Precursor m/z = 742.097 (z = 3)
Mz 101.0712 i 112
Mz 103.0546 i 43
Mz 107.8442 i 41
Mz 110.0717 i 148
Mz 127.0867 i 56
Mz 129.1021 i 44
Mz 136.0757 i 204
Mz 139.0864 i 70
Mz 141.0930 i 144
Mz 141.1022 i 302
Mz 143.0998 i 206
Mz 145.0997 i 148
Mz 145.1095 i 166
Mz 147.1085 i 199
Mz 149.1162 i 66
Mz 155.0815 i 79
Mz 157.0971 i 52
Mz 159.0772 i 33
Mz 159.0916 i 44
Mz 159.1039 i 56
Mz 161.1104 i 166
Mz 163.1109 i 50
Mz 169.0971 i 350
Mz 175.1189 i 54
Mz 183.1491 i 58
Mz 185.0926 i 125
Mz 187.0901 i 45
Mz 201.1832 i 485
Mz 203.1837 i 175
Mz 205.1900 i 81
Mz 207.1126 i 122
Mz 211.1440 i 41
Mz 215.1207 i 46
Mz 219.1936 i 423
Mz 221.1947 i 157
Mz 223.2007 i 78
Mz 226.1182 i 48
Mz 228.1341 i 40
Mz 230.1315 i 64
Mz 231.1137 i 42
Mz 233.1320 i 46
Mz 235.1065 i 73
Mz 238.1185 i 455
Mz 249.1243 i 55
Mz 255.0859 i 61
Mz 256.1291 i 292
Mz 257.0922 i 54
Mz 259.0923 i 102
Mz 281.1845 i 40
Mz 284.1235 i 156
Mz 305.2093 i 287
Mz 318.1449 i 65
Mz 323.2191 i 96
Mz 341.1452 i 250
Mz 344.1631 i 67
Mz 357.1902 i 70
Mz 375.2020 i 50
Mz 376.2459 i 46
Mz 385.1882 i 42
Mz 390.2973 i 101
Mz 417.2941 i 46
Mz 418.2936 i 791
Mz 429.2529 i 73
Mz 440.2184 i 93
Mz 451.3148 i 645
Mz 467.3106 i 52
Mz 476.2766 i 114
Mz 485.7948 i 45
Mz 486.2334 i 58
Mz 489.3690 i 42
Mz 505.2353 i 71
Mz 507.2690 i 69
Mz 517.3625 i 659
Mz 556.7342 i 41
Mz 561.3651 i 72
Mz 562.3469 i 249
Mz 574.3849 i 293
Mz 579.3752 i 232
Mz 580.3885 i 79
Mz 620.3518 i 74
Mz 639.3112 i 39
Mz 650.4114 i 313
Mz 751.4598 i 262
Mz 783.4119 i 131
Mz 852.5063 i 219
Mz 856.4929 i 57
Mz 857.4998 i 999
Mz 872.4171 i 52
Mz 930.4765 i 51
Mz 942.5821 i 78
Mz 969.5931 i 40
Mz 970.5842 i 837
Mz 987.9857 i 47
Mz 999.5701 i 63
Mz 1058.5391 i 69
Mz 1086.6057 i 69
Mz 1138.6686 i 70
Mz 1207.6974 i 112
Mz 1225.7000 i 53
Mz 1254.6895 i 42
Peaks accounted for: 101.0712 [immonium Q], 127.0867 [int GP-28], 129.1021 [int VG-28], 141.1022 [int PA-28], 155.0815 [int GP], 157.0971 [int VG], 159.0772 [int AS], 169.0971 [int PA], 183.1491 [int LP-28], 207.1126 [int SF-28], 211.1440 [int LP], 226.1182 [int GPA], 231.1137 [int FT-18], 235.1065 [int SF], 238.1185 [int PAS-18], 249.1243 [int FT], 256.1291 [int PAS], 284.1235 [int PAD], 305.2093 [tag ion], 341.1452 [int GPAD], 390.2973 [a1], 418.2936 [b1], 451.3148 [y1], 489.3690 [a2], 517.3625 [b2], 561.3651 [y2-18], 562.3469 [y2-17], 574.3849 [b3], 579.3752 [y2], 650.4114 [y3], 751.4598 [y4], 852.5063 [y5], 857.4998 [b6], 942.5821 [a7], 970.5842 [b7], 999.5701 [y6], 1086.6057 [y7], 1138.6686 [b9], 1207.6974 [b10-18], 1225.7000 [b10], 1254.6895 [y9]
Proposed peptides: {"(+304.21)-LVGPADLPASFTTAQK(+304.21)": 0.99}
Mods: an iTRAQ 8-plex tag on the N-terminus and an iTRAQ 8-plex tag on K16 | Calculated monoisotopic mass: 2223.2724 Da | Bond coverage: 12 of 15 | Measured neutral mass: 2223.269 Da | Order not shown by the fragments: P4-D6, P8-A9

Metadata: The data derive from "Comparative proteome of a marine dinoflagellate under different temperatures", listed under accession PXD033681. The sample originates from Prorocentrum donghaiense. The sample: material: cells; medium: K medium in filtered seawater (30 psu); itraq mix: 19, 22, 25 and 28 °C, two biological replicates each. The digest was prepared with trypsin. Acquired on Q Exactive with HCD.